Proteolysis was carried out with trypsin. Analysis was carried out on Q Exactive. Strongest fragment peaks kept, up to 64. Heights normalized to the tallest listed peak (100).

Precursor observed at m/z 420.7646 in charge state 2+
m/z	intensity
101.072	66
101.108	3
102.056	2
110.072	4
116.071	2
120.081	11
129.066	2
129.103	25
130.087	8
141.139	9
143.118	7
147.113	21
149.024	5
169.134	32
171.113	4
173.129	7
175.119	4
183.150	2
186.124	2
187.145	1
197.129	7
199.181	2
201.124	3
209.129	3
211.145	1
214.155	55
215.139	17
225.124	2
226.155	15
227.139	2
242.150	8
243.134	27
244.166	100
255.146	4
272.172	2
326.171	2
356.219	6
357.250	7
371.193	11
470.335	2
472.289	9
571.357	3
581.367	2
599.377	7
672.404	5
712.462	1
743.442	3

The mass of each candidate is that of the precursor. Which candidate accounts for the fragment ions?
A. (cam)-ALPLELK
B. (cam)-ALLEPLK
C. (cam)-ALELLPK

Chosen: C ((cam)-ALELLPK).

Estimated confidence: fairly high, 90%
Assignments:
147.113: y1
244.166: y2
357.250: y3
470.335: y4
599.377: y5
712.462: y6
129.066: b1
242.150: b2
371.193: b3
129.103: y1-H2O
130.087: y1-NH3
226.155: y2-H2O
227.139: y2-NH3
581.367: y5-H2O
101.072: a1
214.155: a2
183.150: internal LP-CO
211.145: internal LP
215.139: internal LE-CO
225.124: internal LE-H2O
243.134: internal LE
356.219: internal LEL
101.108: immonium K
102.056: immonium E